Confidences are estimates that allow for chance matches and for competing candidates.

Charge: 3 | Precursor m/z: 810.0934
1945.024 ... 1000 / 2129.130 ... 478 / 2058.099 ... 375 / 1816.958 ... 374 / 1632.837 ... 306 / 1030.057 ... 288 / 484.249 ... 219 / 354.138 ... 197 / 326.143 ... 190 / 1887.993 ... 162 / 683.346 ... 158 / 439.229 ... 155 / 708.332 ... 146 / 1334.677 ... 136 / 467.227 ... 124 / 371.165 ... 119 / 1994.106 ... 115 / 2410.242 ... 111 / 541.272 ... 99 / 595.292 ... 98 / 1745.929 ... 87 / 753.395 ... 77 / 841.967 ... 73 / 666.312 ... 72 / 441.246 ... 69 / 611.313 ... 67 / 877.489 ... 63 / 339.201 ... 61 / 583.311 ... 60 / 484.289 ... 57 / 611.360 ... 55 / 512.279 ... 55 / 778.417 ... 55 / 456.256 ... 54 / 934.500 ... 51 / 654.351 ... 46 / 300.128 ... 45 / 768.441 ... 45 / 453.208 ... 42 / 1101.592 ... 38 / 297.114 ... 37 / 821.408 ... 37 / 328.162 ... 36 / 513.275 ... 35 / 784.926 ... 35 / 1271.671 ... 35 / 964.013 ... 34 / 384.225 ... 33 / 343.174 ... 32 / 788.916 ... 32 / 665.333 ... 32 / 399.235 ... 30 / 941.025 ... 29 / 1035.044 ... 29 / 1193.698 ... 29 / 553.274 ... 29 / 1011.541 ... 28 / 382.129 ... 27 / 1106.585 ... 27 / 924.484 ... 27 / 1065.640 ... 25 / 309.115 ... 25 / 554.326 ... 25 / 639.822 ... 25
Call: GGNAALGAAIGAAVGGGTGALIGNKM[+15.9949]DK [0.90]
Mods: oxidation on M26; Molecular formula: C101H174N32O35S; Share of listed intensity explained: 68%; Cleavages seen: 12 of 27; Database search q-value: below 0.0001; Measured neutral mass: 2427.258 Da; Residues whose order the peaks leave open: G1-A4, G11-A12, A13-V14, G15-A20, G23-K28
Fragment annotation:
  300.128 b4
  343.174 a5
  354.138 b5-NH3
  371.165 b5
  456.256 a6
  467.227 b6-NH3
  484.249 b6
  513.275 a7
  541.272 b7
  665.333 b9-H2O
  666.312 b9-NH3
  683.346 b9
  708.332 y6
  778.417 b10-H2O
  821.408 y7
  924.484 b12
  934.500 y8
  964.013 y22-H2O^2
  1334.677 y14
  1632.837 y18
  1745.929 y19
  1816.958 y20
  1887.993 y21
  1945.024 y22
  1994.106 y23-CH4SO
  2058.099 y23
  2129.130 y24

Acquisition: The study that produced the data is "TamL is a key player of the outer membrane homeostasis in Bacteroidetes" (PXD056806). Biological source: Flavobacterium johnsoniae. Recorded for this sample: medium: CYE medium. Digestion protease: trypsin. The experiment used timsTOF Pro as its mass spectrometer.